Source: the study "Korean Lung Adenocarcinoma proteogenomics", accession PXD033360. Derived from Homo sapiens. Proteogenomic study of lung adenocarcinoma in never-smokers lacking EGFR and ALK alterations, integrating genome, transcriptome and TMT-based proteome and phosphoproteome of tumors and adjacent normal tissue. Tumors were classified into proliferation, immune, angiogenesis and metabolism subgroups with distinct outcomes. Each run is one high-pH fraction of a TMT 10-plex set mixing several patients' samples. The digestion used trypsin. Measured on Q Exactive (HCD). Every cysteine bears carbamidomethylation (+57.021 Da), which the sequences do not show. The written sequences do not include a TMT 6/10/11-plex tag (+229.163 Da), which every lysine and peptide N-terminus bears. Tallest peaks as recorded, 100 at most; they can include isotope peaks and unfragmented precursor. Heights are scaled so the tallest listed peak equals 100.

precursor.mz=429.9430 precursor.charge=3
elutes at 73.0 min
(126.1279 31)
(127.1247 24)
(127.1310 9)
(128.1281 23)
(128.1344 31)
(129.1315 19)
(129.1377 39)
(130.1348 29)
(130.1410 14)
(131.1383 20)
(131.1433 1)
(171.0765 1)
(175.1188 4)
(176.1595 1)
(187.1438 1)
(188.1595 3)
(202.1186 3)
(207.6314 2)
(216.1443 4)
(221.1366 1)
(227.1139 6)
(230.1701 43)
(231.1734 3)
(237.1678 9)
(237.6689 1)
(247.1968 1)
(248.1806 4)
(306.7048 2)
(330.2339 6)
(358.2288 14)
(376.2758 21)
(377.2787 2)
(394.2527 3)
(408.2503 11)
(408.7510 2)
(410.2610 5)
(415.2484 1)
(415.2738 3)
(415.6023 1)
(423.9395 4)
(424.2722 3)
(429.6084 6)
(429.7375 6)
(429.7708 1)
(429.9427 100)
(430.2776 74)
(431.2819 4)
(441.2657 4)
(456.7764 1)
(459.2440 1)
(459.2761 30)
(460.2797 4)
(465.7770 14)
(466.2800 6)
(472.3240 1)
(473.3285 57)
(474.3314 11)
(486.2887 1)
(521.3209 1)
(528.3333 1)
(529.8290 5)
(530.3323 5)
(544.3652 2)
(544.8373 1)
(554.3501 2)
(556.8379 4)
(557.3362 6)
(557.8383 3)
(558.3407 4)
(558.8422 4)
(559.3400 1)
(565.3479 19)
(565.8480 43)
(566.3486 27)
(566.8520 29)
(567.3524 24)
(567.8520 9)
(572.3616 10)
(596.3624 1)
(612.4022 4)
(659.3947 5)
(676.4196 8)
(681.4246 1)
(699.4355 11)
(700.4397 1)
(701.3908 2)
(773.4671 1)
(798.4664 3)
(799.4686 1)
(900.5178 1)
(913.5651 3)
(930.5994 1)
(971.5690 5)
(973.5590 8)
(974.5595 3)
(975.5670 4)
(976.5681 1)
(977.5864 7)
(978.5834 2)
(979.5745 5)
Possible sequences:
- QTISRPK (99%)
Chemical formula: C51[13C]8H104N14[15N]2O15 | Monoisotopic mass: 1286.8076 Da | Cleavages seen: 6 of 6 | Measured neutral mass: 1286.807 Da
Peak assignments: y1 +K 376.2758, y2 +P 473.3285, y2++ 237.1678, y5++ +ISR 415.2738, y6 +T 930.5994, b1 +Q 358.2288, b2 +T 459.2761, b3 +I 572.3616, b4 +S 659.3947, b5++ +R 408.2503, b6++ +P 456.7764, y3-NH3 612.4022, y3-NH3++ 306.7048, y4-NH3 699.4355, y6-NH3 913.5651, b2-H2O 441.2657, b3-H2O 554.3501, b5-NH3 798.4664, a1 330.2339, a3 544.3652, p-H2O+++ 423.9395, p+++ 429.9427, whole tag 230.1701, reporter ion 126.1279, reporter ion 127.1247, reporter ion 127.1310, reporter ion 128.1281, reporter ion 128.1344, reporter ion 129.1315, reporter ion 129.1377, reporter ion 130.1348, reporter ion 130.1410, reporter ion 131.1383, reporter ion 131.1433, whole tag iso1 231.1734, y2++ iso1 237.6689, y1 iso1 377.2787, b5++ iso1 408.7510, p-H2O+++ iso1 424.2722, p+++ iso1 430.2776, b2 iso1 460.2797, y2 iso1 474.3314, y4-NH3 iso1 700.4397, b5-NH3 iso1 799.4686